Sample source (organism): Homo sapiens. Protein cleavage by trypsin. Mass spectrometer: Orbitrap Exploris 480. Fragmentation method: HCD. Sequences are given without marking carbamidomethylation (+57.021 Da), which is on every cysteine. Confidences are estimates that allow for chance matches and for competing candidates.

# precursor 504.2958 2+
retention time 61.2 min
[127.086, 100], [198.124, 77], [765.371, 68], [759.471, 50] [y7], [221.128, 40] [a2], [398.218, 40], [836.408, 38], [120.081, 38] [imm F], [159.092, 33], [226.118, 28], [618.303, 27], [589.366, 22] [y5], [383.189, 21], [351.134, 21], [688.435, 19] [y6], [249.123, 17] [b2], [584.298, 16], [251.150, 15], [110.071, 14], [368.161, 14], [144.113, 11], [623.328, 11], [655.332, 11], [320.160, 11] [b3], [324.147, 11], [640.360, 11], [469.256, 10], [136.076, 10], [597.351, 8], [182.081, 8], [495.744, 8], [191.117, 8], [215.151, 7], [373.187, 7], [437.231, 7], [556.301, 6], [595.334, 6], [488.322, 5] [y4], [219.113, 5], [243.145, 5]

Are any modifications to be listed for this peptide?
Negative.

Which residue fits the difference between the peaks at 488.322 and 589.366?
The residue mass of threonine (T) is 101.048, which matches the gap of 101.044.

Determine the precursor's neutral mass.
Neutral mass = 2 × (m/z − 1.00728) = 1006.577 Da.

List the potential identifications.
#1 TFAVTSILR - 0.99

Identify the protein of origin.
Immunoglobulin heavy constant alpha 1 (IGHA1, P01876), residues 291 to 299.

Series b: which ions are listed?
b2 and b3.

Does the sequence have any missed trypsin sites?
None were missed.